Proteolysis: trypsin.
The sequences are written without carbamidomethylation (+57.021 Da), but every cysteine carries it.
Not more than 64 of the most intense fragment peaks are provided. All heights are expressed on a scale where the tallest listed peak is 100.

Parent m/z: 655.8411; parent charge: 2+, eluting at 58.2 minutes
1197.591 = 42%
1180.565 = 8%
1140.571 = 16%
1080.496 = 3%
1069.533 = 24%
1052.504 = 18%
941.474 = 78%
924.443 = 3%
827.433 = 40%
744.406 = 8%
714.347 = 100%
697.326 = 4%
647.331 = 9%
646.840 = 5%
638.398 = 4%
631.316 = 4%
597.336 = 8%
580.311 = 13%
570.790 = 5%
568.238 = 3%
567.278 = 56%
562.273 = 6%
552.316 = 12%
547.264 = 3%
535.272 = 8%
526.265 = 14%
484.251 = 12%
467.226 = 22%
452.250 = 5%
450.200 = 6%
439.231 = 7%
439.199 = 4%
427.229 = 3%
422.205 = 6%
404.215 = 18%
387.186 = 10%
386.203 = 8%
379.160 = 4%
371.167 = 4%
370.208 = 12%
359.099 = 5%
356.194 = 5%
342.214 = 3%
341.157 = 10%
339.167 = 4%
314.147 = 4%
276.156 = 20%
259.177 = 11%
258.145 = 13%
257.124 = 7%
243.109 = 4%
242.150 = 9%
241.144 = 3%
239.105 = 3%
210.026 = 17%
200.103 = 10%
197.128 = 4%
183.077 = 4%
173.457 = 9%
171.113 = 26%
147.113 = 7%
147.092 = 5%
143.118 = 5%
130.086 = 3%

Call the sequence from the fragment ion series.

For the precursor at m/z 655.8411 in charge state 2+, the neutral mass is 1309.668 Da.

For the y series, read from the C-terminus and start from water plus a proton (19.018):
y1 147.113: +128.095 = K
y2 276.156: +129.043 = E
y3 404.215: +128.059 = Q
y4 567.278: +163.063 = Y
y5 714.347: +147.069 = F
y6 827.433: +113.086 = L/I
y7 941.474: +114.041 = N
y8 1069.533: +128.059 = Q
y9 1140.571: +71.038 = A
y10 1197.591: +57.020 = G
Mass difference, last y ion to MH+: 113.08 = L/I

b ions, from the N-terminus, starting at a proton (1.007):
b2 171.113: +170.106 = a gap that fits A + V, or G + L/I (order open)
b3 242.150: +71.037 = A
b4 370.208: +128.058 = Q
b5 484.251: +114.043 = N
b6 597.336: +113.085 = L/I
b7 744.406: +147.070 = F

The match is LGAQNLFYQEK (calculated mass 1309.667 Da). The ladders do not distinguish L from I.

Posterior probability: 99%
Peak labels: y1-NH3 at 130.09; a2 at 143.12; y1 at 147.11; b2 at 171.11; int. AQ at 200.10; b3 at 242.15; int. QN at 243.11; int. GAQ at 257.12; y2-H2O at 258.15; y2 at 276.16; int. AQN at 314.15; a4 at 342.21; int. QNL at 356.19; b4 at 370.21; int. GAQN at 371.17; y3-H2O at 386.20; y3-NH3 at 387.19; y3 at 404.22; int. AQNL at 427.23; int. FYQ at 439.20; b5-NH3 at 467.23; b5 at 484.25; y8-H2O 2+ at 526.27; y8 2+ at 535.27; y9-NH3 2+ at 562.27; y4 at 567.28; int. FYQE at 568.24; y9 2+ at 570.79; b6-NH3 at 580.31; b6 at 597.34; parent-H2O 2+ at 646.84; parent-NH3 2+ at 647.33; y5-NH3 at 697.33; y5 at 714.35; b7 at 744.41; y6 at 827.43; y7-NH3 at 924.44; y7 at 941.47; y8-NH3 at 1052.50; y8 at 1069.53; y9 at 1140.57; y10-NH3 at 1180.57; y10 at 1197.59